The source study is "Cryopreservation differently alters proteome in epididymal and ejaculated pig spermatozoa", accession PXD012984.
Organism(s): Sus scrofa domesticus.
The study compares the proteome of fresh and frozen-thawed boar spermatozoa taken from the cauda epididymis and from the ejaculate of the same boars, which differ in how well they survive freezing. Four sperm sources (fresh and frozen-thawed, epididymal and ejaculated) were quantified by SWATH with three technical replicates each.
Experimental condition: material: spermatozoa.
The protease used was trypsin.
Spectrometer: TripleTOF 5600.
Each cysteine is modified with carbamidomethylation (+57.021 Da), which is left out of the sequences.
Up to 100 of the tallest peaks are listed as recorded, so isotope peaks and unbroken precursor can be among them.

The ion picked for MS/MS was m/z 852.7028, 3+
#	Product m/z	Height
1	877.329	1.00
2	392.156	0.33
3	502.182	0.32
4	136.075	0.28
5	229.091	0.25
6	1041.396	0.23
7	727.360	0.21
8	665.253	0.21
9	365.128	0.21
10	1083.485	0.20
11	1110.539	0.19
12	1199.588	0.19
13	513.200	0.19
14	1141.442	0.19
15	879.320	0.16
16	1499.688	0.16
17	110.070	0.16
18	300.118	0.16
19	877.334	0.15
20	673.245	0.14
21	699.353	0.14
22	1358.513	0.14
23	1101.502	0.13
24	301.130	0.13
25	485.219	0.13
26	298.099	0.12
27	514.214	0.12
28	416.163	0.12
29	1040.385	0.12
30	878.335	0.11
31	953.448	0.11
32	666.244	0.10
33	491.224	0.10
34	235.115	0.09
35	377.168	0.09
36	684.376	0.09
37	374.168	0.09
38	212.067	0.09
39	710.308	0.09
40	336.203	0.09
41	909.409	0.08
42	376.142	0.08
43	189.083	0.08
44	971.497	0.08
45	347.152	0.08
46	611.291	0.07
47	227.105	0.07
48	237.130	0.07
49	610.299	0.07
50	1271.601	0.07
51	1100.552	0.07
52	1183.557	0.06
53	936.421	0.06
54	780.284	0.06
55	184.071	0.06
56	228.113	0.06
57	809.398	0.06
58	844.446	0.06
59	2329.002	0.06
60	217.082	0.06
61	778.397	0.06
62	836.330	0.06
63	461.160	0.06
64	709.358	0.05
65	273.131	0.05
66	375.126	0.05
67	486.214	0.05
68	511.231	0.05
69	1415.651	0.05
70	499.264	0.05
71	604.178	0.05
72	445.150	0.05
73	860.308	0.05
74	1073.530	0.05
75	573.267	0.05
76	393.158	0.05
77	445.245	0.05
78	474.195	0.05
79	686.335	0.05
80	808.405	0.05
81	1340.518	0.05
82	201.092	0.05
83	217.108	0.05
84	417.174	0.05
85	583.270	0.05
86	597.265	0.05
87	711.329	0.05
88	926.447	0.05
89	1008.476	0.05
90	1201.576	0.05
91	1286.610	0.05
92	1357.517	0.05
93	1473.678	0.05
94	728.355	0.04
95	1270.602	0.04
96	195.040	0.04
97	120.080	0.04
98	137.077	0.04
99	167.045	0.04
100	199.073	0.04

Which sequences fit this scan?
NNYVVHPEFVSETYPDYHCW
Assignment confidence: very high, 99%

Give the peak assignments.
y(2)	365.128
y(3)	502.182
y(4)	665.253
y(5)	780.284
y(6)	877.329
y(7)	1040.385
y(8)	1141.442
y(10)	1357.517
b(2)	229.091
b(3)	392.156
b(4)	491.224
b(6)	727.360
b(8)	953.448
b(10)	1199.588
b(11)	1286.610
b(12)	1415.651
b(2)-NH3	212.067
b(3)-NH3	375.126
b(4)-NH3	474.195
b(5)-NH3	573.267
b(8)-NH3	936.421
b(9)-NH3	1083.485
b(13)-NH3	1499.688
a(6)	699.353
int SE-H2O	199.073
int SE	217.082
int PE	227.105
int HC	298.099
int YH	301.130
int VVH	336.203
int PEF	374.168
int YHC	461.160
int YVVH	499.264
int HPEF	511.231
int PDYHC	673.245
H immonium	110.070
F immonium	120.080
Y immonium	136.075
Y immonium isotope	137.077
b(3) isotope	393.158
y(6) isotope	878.335